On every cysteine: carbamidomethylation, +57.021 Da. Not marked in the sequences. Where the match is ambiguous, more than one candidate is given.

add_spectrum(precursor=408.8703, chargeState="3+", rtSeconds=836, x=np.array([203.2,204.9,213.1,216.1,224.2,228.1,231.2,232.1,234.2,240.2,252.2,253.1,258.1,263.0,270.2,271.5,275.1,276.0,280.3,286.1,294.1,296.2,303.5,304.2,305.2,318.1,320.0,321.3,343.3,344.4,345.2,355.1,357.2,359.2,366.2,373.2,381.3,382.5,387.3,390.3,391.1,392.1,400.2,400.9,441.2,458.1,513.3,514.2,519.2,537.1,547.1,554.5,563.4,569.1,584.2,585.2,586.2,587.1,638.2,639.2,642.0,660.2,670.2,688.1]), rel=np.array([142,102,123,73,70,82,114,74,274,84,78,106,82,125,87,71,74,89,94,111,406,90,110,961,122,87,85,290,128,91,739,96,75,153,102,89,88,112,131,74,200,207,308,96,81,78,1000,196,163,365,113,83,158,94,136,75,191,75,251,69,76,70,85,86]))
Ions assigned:
- 234.2: y2
- 321.3: y3
- 537.1: y5
- 638.2: y6
- 563.4: y10(2+)
- 228.1: b2
- 357.2: b3
- 458.1: b4
- 294.1: b5(2+)
- 345.2: b6(2+)
- 216.1: y2-H2O
- 390.3: y4-H2O
- 400.2: b7-H2O(2+)
- 639.2: y6 isotope
Suggested sequence: VKETETESSSK
Confidence: secure, 99%
Close rivals: none
Precursor error: +0.8 ppm | Bonds covered: 8 of 10 | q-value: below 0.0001 | Measured neutral mass: 1223.589 Da | Order not shown by the fragments: E7-S8, S10-K11

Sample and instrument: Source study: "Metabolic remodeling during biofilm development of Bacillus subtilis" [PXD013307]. Sample organism: Bacillus subtilis subsp. subtilis NCIB 3610 = ATCC 6051 = DSM 10. Conditions of this sample: strain: NCIB 3610; material: pellicle biofilm cells; time: 28 h. Proteolysis was carried out with trypsin. Fragmented using HCD. Low-resolution MS/MS; allow 0.5 m/z on fragment masses.